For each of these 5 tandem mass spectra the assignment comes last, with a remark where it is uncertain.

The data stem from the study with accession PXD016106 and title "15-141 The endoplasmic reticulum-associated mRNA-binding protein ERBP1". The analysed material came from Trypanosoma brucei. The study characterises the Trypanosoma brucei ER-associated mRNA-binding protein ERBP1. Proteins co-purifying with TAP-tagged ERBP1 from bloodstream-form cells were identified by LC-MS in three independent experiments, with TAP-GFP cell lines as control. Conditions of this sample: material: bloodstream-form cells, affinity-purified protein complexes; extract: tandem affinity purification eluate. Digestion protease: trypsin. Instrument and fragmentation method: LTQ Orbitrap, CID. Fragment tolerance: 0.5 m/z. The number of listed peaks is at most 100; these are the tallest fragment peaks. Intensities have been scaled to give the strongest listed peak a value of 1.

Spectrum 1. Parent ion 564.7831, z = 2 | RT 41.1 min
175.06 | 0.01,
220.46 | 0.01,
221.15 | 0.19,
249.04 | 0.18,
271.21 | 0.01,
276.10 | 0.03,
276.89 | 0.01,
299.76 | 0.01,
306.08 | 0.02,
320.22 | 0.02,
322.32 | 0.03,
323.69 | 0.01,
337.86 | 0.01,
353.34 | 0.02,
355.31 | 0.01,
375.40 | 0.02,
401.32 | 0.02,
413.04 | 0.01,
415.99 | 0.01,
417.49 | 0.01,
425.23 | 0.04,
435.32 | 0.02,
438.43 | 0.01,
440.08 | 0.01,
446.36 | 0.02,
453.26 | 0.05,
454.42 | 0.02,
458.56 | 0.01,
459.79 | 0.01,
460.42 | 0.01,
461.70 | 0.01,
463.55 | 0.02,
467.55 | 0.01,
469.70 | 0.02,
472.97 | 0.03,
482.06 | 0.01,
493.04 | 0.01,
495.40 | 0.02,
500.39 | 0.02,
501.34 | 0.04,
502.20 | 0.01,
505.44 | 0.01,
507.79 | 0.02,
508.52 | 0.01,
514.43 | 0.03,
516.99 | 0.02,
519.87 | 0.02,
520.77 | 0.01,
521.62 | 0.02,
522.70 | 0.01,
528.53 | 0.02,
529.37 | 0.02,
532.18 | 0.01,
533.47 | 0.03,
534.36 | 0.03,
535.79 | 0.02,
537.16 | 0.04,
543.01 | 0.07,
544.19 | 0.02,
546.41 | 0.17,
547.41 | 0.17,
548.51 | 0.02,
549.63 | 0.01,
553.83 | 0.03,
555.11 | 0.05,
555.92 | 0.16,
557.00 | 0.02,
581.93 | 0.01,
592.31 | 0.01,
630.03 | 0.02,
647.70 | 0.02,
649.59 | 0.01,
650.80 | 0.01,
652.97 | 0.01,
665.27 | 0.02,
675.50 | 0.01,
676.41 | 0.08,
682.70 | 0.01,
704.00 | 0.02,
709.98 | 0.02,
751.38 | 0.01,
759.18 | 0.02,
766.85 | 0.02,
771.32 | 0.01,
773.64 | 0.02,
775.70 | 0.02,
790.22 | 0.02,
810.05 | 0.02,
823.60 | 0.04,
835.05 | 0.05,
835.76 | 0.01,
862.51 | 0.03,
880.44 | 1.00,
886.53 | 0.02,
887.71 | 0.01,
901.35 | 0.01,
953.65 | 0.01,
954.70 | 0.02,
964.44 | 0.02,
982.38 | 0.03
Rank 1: TFGFQ(deam)TAVEK
Estimated confidence: 99%
Protein's organism: Trypanosoma brucei
Observed mass: 1127.552 Da
Residues whose order the peaks leave open: Q5-T6
Ions assigned: a2 221.15, b2 249.04, y2 276.10, b3 306.08, y3 375.40, a4 425.23, y4 446.36, b4 453.26, y9^2 514.43, prec-H2O^2 555.92, y6 676.41, y7 823.60, y8-H2O 862.51, y8 880.44, b9-H2O 964.44, b9 982.38

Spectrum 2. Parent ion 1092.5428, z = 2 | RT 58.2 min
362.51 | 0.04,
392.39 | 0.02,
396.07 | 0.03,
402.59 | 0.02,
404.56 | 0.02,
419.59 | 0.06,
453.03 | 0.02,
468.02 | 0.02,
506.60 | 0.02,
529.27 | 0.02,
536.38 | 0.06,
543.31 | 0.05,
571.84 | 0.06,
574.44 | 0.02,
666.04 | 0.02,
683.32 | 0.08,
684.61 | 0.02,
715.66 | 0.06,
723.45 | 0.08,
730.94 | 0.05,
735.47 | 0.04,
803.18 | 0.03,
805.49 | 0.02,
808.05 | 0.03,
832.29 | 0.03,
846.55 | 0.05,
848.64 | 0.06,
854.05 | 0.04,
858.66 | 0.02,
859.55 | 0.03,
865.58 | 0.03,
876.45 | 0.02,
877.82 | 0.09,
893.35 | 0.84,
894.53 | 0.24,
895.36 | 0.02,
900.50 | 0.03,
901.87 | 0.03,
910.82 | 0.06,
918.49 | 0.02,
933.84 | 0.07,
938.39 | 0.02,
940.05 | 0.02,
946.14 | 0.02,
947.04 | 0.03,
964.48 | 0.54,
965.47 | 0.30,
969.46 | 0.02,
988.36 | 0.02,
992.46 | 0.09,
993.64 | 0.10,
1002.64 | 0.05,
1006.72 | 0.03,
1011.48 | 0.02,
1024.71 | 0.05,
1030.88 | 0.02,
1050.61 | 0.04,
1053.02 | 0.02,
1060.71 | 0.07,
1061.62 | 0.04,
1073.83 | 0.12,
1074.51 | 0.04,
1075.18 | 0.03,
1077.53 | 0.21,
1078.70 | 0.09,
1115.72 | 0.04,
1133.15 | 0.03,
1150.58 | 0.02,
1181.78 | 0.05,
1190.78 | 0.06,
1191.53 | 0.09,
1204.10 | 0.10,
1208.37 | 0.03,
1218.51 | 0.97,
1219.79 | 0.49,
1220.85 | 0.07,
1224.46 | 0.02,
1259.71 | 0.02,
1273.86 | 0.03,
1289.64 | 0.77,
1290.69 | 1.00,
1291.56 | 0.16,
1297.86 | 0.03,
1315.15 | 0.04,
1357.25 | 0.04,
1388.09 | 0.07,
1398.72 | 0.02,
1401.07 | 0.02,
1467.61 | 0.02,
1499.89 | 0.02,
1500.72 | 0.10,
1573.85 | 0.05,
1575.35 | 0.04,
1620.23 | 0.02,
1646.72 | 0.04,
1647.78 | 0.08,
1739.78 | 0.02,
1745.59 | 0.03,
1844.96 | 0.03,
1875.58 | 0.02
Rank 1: VIDERYTDIIAPLFVEEC(cam) with an M+2 precursor
Estimated confidence: 99%
Protein's organism: Trypanosoma brucei
Observed mass: 2183.071 Da (M+2 peak)
Residues whose order the peaks leave open: V1-D8, P12-L13, F14-C18
Ions assigned: y5 683.32, b7-H2O 859.55, y7 893.35, y7 isotope 894.53, y8 964.48, y8 isotope 965.47, b8 992.46, b17-H2O^2 993.64, y9 1077.53, y9 isotope 1078.70, b10 1218.51, b11 1289.64, b13 1499.89

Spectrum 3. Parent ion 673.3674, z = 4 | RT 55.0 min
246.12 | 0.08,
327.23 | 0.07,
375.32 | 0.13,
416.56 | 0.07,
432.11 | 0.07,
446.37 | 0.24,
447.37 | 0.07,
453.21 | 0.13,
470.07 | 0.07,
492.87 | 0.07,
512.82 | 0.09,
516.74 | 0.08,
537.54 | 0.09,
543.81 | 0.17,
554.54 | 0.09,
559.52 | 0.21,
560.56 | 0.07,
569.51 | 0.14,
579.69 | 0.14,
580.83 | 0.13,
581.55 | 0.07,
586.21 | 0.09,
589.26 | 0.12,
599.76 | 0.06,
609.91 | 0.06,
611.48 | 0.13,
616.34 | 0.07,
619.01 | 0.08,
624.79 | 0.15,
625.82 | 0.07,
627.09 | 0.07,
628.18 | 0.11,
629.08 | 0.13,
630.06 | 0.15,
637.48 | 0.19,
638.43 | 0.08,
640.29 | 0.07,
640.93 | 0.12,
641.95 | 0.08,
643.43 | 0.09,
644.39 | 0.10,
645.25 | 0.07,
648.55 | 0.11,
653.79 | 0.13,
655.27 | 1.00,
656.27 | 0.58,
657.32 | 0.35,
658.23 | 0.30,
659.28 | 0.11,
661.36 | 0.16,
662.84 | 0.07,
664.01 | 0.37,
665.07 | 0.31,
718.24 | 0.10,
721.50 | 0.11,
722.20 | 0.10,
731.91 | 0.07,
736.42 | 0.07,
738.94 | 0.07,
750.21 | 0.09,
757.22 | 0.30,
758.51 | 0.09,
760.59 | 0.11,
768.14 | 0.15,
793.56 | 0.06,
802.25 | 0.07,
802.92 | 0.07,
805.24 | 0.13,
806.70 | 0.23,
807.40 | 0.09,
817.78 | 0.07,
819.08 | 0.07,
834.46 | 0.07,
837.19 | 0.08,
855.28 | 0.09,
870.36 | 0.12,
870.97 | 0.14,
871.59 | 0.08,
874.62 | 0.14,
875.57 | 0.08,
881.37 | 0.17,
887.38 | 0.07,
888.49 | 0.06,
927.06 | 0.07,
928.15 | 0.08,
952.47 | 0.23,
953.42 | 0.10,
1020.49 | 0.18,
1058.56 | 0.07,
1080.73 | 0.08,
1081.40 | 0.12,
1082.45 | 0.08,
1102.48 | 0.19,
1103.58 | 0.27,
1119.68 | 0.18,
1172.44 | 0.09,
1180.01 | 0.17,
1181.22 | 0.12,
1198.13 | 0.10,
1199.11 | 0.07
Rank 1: YLSENETLQVAQGVAGAVLDKGSVLK with an M+1 precursor
Estimated confidence: 98%
Protein's organism: Trypanosoma brucei
Observed mass: 2689.440 Da (M+1 peak)
Residues whose order the peaks leave open: Y1-E6, Q12-G13, V14-G22, S23-K26
Ions assigned: y4 446.37, y4 isotope 447.37, b5-H2O or b10^2 589.26, y13^2 629.08, b6-H2O 718.24, y15^2 721.50, b6 736.42, y16^2 757.22, y17^2 806.70, y18^2 870.97, y19^2 927.06

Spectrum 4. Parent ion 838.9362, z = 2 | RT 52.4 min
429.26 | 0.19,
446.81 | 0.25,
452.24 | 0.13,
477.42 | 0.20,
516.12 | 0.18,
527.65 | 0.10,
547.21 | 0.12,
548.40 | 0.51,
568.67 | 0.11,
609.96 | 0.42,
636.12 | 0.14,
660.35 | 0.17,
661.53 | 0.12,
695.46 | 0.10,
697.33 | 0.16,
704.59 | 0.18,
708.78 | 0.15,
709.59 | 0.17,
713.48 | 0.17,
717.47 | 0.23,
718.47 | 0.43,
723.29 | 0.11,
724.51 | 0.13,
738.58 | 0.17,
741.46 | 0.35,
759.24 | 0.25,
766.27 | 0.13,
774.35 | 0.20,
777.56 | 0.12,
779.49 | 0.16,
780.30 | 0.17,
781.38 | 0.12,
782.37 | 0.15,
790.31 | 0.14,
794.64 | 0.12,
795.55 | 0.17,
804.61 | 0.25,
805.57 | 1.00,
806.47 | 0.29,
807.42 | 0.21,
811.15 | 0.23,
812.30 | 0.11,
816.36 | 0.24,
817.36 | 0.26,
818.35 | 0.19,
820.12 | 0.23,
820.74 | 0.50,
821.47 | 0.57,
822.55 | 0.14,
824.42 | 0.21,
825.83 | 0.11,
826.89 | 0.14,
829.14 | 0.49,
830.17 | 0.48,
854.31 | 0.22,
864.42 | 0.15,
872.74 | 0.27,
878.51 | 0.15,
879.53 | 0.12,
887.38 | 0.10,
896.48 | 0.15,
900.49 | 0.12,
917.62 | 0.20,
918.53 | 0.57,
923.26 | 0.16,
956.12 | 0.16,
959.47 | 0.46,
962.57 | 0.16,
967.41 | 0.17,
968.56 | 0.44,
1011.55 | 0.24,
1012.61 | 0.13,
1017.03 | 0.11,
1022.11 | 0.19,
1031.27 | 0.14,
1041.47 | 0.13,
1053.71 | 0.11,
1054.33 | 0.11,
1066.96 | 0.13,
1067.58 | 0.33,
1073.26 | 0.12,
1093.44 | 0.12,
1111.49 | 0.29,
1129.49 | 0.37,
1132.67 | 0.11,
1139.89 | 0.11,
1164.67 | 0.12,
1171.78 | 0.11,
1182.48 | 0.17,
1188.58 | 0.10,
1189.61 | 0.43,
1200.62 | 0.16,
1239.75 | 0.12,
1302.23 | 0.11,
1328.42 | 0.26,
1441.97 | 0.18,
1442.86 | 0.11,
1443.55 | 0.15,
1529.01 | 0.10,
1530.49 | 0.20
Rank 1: SLSSLGDVISGLAQN(deam)SK
Estimated confidence: 70%
Close rivals: SLSSLGDVISGLAQ(deam)NSK - 25%
Too few site-determining ions to place the modification firmly.
Protein's organism: Trypanosoma brucei
Observed mass: 1675.858 Da
Ions assigned (first sequence): y4 477.42, y5 548.40, b7 660.35, y7 718.47, b8-H2O 741.46, y16^2 795.55, y8 805.57, y8 isotope 806.47, y9 918.53, b10 959.47, b12 1129.49, y11 1132.67, y12 1189.61, b13 1200.62

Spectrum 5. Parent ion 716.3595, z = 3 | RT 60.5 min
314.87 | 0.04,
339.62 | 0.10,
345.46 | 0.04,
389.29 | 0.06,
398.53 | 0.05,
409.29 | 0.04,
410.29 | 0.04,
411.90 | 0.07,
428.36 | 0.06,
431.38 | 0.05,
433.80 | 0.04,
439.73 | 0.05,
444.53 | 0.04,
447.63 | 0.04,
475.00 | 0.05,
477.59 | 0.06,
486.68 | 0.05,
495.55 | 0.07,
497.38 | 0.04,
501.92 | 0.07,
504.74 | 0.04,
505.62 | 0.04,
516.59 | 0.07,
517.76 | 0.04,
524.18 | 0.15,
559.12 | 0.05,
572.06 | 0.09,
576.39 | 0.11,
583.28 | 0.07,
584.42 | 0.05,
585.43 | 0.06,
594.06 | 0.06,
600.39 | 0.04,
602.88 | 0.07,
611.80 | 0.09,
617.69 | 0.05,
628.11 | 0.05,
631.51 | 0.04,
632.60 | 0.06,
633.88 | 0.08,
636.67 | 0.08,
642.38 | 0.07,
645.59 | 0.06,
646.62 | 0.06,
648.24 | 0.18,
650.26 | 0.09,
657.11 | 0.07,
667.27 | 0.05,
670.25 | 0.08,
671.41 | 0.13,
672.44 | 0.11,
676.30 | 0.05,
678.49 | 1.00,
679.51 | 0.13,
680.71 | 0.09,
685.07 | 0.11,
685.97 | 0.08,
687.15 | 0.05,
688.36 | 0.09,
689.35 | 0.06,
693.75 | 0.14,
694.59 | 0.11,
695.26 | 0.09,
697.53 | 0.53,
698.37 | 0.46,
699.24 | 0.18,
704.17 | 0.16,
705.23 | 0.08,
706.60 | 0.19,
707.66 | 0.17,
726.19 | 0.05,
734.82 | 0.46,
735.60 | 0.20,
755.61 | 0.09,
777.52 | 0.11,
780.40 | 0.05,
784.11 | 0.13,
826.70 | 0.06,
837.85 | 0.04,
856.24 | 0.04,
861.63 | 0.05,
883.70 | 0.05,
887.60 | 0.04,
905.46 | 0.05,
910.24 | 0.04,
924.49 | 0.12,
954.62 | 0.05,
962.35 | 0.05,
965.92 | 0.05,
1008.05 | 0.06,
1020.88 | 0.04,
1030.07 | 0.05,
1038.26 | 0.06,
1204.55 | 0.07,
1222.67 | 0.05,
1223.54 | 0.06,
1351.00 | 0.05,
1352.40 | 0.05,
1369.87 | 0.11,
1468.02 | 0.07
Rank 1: YGTGTFYTFLAFVPSTVM(ox)K with an M+1 precursor
Estimated confidence: 40%
Close rivals: another sequence or form - 60%
Observed mass: 2146.057 Da (M+1 peak)
Ions assigned: b10^2 576.39, b11^2 611.80, y6 678.49, y6 isotope 679.51, b13^2 734.82, y7 777.52, y8 924.49, b11 1222.67, b12 1369.87